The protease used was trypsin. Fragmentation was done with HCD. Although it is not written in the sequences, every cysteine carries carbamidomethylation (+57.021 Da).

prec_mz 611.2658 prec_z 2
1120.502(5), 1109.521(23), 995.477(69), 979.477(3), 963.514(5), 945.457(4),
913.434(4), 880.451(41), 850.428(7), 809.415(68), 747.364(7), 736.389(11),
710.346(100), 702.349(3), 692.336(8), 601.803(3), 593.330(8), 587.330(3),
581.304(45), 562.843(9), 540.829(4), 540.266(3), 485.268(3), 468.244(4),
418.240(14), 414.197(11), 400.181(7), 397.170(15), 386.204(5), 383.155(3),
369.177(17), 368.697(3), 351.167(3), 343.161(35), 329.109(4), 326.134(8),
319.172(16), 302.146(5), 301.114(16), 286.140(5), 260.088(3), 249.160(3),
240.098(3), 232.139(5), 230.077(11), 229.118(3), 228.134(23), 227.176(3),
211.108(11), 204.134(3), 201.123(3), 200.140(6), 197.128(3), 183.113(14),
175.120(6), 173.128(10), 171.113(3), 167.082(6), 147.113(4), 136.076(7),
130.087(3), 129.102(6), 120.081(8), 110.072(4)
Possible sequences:
#1 [Gln->pyro-Glu]-QDSGDPVEYTK [good]
Modifications: cyclisation to pyroglutamate on the N-terminus; Cleavages seen: 4 of 10; Measured neutral mass: 1220.517 Da
Ions assigned:
995.477	y9
736.389	y6
136.076	imm. Y
129.102	y1-H2O
147.113	y1
368.697	y6 2+
540.266	y4
130.087	y1-NH3